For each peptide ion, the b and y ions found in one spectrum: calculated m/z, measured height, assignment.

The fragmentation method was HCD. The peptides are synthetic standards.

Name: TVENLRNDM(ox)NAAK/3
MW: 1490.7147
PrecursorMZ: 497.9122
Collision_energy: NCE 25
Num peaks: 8
147.113 1 y1
201.123 11 b2
468.222 1 y8^2
524.764 1 y9^2
581.785 8 y10^2
637.793 7 b11^2
646.307 100 y11^2
695.841 10 y12^2

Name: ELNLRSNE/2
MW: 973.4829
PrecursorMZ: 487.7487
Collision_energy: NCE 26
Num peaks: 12
148.060 20 y1
243.134 20 b2
262.103 5 y2
349.135 5 y3
357.177 8 b3
366.685 8 y6^2
423.227 5 y7^2
505.237 52 y4
618.321 32 y5
626.362 5 b5
732.363 100 y6
845.448 2 y7

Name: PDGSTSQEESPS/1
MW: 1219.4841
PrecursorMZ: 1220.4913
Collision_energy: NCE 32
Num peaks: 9
203.103 19 y2
270.108 27 b3
357.140 29 b4
458.188 27 b5
545.220 22 b6
673.279 25 b7
802.321 66 b8
931.364 88 b9
1018.396 100 b10

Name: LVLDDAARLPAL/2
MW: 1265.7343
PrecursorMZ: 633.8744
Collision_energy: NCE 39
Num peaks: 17
132.102 7 y1
203.139 4 y2
213.160 88 b2
300.192 38 y3
326.244 2 b3
413.276 8 y4
441.271 2 b4
569.377 15 y5
640.414 26 y6
711.451 69 y7
826.478 68 y8
854.473 17 b8
941.505 85 y9
967.557 4 b9
1054.589 100 y10
1135.647 2 b11
1153.658 7 y11

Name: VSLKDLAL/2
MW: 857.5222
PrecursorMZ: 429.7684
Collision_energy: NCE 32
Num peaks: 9
132.102 100 y1
187.108 28 b2
203.139 21 y2
543.314 25 b5
559.345 27 y5
656.398 35 b6
672.429 21 y6
727.435 20 b7
759.461 33 y7

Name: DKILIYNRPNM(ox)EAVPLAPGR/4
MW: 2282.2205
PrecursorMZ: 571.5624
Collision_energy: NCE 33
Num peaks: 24
165.100 3 y3^2
175.119 6 y1
232.140 2 y2
244.129 11 b2
305.687 57 y6^2
329.193 22 y3
357.213 14 b3
400.230 37 y4
458.911 7 b11^3
470.297 13 b4
475.254 1 y13^3
501.926 2 b12^3
508.798 4 b8^2
513.314 24 y5
583.381 10 b5
610.367 100 y6
614.346 11 b10^2
687.864 11 b11^2
709.436 3 y7
746.445 2 b6
752.385 20 b12^2
787.903 19 b13^2
837.438 6 b14^2
1016.589 2 b8

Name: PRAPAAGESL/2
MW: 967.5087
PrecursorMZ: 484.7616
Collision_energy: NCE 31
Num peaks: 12
132.102 38 y1
219.134 71 y2
254.161 9 b2
311.177 6 b7^2
325.198 7 b3
375.698 12 b8^2
419.214 7 b9^2
493.288 20 b5
564.325 38 b6
621.347 51 b7
750.389 100 b8
837.421 21 b9

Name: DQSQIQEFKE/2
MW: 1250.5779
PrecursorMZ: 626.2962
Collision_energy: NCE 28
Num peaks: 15
148.060 24 y1
244.093 82 b2
276.155 45 y2
331.125 14 b3
423.224 27 y3
459.183 20 b4
552.266 29 y4
572.267 17 b5
680.325 40 y5
700.326 3 b6
793.409 42 y6
829.369 6 b7
921.468 20 y7
976.437 5 b8
1008.500 100 y8

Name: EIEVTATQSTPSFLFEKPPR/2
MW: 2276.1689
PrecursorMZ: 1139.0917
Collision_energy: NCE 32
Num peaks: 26
175.119 14 y1
243.134 26 b2
272.172 5 y2
369.224 100 y3
372.177 61 b3
471.245 19 b4
497.319 33 y4
572.293 18 b5
609.338 6 y10^2
626.362 11 y5
643.330 9 b6
744.377 11 b7
773.430 13 y6
817.930 7 y14^2
853.449 7 y15^2
872.436 5 b8
886.515 13 y7
903.973 9 y16^2
1120.615 7 y9
1217.668 96 y10
1318.715 26 y11
1405.747 58 y12
1533.806 28 y13
1634.854 39 y14
1705.891 24 y15
1806.938 21 y16